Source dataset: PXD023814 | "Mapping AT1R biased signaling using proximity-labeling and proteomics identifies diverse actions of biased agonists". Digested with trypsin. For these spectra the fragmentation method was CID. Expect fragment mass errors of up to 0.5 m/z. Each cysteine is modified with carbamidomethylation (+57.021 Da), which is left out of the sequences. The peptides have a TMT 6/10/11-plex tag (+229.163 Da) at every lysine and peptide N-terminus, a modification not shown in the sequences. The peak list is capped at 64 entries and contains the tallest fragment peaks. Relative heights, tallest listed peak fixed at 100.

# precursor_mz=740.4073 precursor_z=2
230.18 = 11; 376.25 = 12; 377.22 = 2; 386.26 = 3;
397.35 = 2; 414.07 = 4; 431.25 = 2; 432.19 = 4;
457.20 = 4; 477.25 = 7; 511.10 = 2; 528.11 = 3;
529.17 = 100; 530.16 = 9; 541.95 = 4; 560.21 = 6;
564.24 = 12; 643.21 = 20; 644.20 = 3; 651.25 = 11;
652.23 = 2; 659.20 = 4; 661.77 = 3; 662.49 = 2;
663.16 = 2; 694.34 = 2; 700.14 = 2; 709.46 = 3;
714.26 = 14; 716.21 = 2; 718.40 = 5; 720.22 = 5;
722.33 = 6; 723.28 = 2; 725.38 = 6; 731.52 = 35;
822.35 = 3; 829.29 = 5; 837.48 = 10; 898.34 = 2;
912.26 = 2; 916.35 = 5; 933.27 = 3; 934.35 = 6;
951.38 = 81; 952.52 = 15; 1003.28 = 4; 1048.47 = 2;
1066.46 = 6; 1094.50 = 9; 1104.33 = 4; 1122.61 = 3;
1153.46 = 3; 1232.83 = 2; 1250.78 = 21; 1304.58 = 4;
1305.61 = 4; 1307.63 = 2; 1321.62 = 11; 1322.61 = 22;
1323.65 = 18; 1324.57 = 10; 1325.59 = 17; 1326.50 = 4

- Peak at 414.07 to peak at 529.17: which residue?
  Between the peaks lies a gap of 115.10, matching aspartate (D), for which the residue mass is 115.03.

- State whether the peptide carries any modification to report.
  No reportable modification.

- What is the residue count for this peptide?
  Length: 10 residues.

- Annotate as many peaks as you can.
  376.25 [y1]; 477.25 [y2]; 564.24 [y3]; 651.25 [y4]; 837.48 [y6]; 951.38 [y7]; 1066.46 [y8]; 1153.46 [y9]; 414.07 [b2]; 529.17 [b3]; 643.21 [b4]; 829.29 [b6]; 916.35 [b7]; 1003.28 [b8]; 1104.33 [b9]; 720.22 [y5-18]; 934.35 [y7-17]; 1048.47 [y8-18]; 511.10 [b3-18]; 725.38 [b5-17]; 898.34 [b7-18]; 386.26 [a2]; 714.26 [a5]; 731.52 [precursor-18^2]; 377.22 [y1 iso1]; 530.16 [b3 iso1]; 644.20 [b4 iso1]; 652.23 [y4 iso1]; 952.52 [y7 iso1]

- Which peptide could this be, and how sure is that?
  - PSDNVSSSTK (prob. 99%)

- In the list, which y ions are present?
  y1, y2, y3, y4, y6, y7, y8 and y9.